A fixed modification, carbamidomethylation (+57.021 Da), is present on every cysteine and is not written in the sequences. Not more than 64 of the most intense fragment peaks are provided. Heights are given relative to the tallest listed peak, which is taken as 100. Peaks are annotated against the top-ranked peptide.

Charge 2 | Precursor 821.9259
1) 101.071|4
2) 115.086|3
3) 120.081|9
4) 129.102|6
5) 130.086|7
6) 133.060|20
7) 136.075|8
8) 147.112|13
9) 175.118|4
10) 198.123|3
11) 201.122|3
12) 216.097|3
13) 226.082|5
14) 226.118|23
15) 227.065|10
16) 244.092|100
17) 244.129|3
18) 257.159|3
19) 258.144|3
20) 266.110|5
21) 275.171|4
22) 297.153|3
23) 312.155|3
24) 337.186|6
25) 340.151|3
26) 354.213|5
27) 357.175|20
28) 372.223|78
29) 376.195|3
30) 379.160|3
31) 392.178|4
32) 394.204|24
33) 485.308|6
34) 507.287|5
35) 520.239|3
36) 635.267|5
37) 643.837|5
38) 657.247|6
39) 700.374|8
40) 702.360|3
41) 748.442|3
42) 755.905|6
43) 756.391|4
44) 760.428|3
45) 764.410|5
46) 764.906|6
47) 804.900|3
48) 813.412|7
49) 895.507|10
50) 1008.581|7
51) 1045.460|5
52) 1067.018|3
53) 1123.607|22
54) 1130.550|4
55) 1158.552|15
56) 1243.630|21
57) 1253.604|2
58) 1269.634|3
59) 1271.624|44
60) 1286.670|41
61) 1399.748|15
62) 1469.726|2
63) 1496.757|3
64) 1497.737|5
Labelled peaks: nothing assigned
Putative peptide: unidentified

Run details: Origin (species): Marchantia polymorpha. Sample details: run type: fraction series; material: thallus with rhizoids; pooled conditions: Tak-1, Tak-2, Mpfer-1, Mpmri-1; extract: strong cation exchange fractionation; fraction: SCX fraction 6. Peptides were generated by digestion with trypsin. Fragmentation was carried out by HCD, with Q Exactive Plus as the instrument.